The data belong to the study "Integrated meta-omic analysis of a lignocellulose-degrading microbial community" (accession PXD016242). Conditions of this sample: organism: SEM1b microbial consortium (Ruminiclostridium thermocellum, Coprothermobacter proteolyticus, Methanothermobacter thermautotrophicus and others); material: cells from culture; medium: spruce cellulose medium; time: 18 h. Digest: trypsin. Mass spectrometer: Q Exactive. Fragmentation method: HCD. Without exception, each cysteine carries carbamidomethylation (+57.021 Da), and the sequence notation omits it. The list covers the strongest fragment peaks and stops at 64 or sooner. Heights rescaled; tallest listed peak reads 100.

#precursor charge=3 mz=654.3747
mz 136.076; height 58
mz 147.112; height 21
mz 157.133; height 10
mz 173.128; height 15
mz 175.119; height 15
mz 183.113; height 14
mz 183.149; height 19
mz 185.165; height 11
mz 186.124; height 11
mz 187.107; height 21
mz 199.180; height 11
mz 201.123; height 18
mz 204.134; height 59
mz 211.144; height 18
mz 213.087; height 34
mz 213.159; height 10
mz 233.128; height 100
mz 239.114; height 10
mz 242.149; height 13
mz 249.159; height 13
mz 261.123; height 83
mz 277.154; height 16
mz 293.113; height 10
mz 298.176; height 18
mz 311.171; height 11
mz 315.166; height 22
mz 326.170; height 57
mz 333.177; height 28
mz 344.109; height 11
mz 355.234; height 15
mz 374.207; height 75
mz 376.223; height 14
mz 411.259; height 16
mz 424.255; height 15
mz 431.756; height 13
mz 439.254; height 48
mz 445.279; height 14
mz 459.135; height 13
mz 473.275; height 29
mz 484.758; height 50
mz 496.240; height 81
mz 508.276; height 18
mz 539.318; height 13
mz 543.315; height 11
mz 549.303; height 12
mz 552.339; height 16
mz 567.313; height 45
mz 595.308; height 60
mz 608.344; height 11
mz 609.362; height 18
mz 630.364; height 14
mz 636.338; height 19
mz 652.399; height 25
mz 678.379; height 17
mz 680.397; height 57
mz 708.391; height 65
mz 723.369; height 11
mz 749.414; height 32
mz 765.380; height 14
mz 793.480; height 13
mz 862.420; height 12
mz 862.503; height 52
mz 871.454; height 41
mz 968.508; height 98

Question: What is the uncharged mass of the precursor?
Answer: The calculation (m/z − 1.00728) × 3 returns 1960.102 Da.

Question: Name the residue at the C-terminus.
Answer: K = lysine.

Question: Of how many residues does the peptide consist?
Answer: It has 18 residues.

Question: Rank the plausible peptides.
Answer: LPDILGALSLPYIVYEGK
Match probability: 99%

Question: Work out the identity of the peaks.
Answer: 136.076 [imm. Y], 147.112 [y1], 173.128 [LS-CO internal], 183.113 [LS-H2O internal], 183.149 [a2], 185.165 [IV-CO internal], 186.124 [y2-H2O], 187.107 [y2-NH3], 201.123 [LS internal], 204.134 [y2], 211.144 [b2], 213.087 [PD internal], 213.159 [IV internal], 233.128 [PY-CO internal], 242.149 [LGA internal], 249.159 [YI-CO internal], 261.123 [PY internal], 277.154 [YI internal], 293.113 [YE internal], 298.176 [a3], 315.166 [y3-H2O], 326.170 [b3], 333.177 [y3], 355.234 [ILGA internal], 374.207 [LPY internal], 376.223 [YIV internal], 411.259 [a4], 439.254 [b4], 473.275 [PYIV internal], 484.758 [y8^2+], 496.240 [y4], 552.339 [b5], 567.313 [PDILGA internal], 595.308 [y5], 609.362 [b6], 636.338 [PYIVY internal], 652.399 [a7], 680.397 [b7], 708.391 [y6], 765.380 [PYIVYE internal], 793.480 [b8], 862.503 [b9-H2O], 871.454 [y7], 968.508 [y8]

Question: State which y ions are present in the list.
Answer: y1, y2, y3, y4, y5, y6, y7 and y8.

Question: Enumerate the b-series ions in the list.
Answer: b2, b3, b4, b5, b6, b7 and b8.

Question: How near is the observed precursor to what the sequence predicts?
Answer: Expected m/z 654.3713; deviation +5.2 ppm.